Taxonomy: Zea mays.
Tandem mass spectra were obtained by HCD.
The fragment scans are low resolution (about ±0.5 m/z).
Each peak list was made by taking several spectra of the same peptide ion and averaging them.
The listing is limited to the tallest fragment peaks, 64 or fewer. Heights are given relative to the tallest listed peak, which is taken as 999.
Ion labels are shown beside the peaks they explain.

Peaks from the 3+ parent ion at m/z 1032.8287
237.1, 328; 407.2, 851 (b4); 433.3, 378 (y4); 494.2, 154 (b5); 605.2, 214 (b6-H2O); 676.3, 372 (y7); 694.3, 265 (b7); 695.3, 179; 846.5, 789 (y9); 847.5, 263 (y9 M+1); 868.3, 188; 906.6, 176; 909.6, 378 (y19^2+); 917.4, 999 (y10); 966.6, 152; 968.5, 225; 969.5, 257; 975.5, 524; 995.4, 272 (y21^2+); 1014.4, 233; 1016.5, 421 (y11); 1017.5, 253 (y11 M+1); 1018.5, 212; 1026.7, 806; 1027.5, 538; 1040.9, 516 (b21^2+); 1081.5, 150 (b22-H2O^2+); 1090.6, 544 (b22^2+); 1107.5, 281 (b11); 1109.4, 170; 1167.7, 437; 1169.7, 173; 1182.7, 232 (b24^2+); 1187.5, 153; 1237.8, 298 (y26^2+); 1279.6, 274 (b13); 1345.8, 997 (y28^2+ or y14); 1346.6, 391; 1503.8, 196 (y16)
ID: VAHVSEANGELGDGKEASDDVVALGGGEATNK (confidence 90%)
Mods: none
Elemental formula: C127H206N38O52
Intensity explained: 64%
Bond coverage: 13 of 31
Order not shown by the fragments: V1-V4, N8-L11, G12-D13, G14-E16, A17-V21, G26-E28, A29-K32